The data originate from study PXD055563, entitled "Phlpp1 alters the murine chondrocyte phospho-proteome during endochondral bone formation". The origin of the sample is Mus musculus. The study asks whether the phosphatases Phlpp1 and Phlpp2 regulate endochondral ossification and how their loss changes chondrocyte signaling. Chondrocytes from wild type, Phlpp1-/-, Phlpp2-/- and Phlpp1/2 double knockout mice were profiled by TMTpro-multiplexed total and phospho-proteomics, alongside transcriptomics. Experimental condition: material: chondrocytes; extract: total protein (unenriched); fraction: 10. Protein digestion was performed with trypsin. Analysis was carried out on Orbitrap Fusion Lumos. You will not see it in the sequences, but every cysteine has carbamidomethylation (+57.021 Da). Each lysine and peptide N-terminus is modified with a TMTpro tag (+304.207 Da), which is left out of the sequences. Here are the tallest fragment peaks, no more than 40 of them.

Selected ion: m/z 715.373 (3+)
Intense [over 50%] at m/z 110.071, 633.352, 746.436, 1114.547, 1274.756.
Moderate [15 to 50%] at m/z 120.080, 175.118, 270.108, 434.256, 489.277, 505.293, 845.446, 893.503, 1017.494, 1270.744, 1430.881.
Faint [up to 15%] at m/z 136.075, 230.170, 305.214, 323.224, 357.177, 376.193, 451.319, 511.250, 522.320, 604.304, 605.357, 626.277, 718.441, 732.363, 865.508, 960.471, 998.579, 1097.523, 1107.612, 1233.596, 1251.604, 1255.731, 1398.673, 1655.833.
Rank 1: EAQLFHPGDLQDLSNR
Match confidence: near certain
Other contenders: none
Molecular formula: C87[13C]7H147N25[15N]2O30
Bond coverage: 14 of 15
Protein's organism: Mus musculus
Order not fixed by the main ion series: S14-N15
Explained peaks:
- 110.071: immonium H
- 120.080: immonium F
- 175.118: y1
- 270.108: int PGD
- 305.214: cleaved tag
- 357.177: int DLQ
- 376.193: y3
- 434.256: b1
- 489.277: y4
- 505.293: b2
- 511.250: int PGDLQ
- 604.304: y5
- 605.357: a3
- 626.277: int PGDLQD
- 633.352: b3
- 718.441: a4
- 732.363: y6
- 746.436: b4
- 845.446: y7
- 865.508: a5
- 893.503: b5
- 960.471: y8
- 1017.494: y9
- 1097.523: y10-NH3
- 1114.547: y10
- 1233.596: y11-H2O
- 1251.604: y11
- 1398.673: y12
- 1655.833: b12